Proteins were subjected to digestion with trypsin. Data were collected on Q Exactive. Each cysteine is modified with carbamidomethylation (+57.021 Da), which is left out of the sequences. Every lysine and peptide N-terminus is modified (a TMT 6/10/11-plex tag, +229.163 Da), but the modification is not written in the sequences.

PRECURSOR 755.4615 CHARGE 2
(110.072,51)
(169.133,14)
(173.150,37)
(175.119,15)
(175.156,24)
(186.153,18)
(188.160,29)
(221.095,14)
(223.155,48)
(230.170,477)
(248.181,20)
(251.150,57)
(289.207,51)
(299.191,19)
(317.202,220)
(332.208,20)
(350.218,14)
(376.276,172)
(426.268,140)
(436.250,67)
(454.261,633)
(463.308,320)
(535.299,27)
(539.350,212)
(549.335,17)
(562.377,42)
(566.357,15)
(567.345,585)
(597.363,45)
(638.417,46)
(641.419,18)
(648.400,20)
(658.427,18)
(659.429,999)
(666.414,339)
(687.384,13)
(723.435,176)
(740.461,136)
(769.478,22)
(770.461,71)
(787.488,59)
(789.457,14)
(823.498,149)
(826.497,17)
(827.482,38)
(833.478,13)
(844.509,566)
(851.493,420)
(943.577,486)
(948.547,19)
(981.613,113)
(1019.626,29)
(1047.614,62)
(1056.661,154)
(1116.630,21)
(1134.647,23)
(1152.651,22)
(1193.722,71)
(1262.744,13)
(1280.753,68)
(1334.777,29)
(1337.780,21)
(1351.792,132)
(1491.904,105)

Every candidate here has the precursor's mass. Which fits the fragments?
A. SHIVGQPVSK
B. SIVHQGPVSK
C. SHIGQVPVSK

Answer: A

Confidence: 0.99
Assignments: 376.28 [y1] | 463.31 [y2] | 562.38 [y3] | 659.43 [y4] | 787.49 [y5] | 844.51 [y6] | 943.58 [y7] | 1056.66 [y8] | 1193.72 [y9] | 597.36 [y9++] | 317.20 [b1] | 454.26 [b2] | 567.35 [b3] | 666.41 [b4] | 723.44 [b5] | 851.49 [b6] | 948.55 [b7] | 1047.61 [b8] | 1134.65 [b9] | 641.42 [y4-H2O] | 769.48 [y5-H2O] | 770.46 [y5-NH3] | 826.50 [y6-H2O] | 827.48 [y6-NH3] | 436.25 [b2-H2O] | 549.34 [b3-H2O] | 648.40 [b4-H2O] | 833.48 [b6-H2O] | 1116.63 [b9-H2O] | 289.21 [a1] | 426.27 [a2] | 539.35 [a3] | 638.42 [a4] | 823.50 [a6] | 1019.63 [a8] | 223.16 [internal HI-CO] | 251.15 [internal HI] | 350.22 [internal HIV] | 110.07 [imm. H] | 230.17 [intact tag]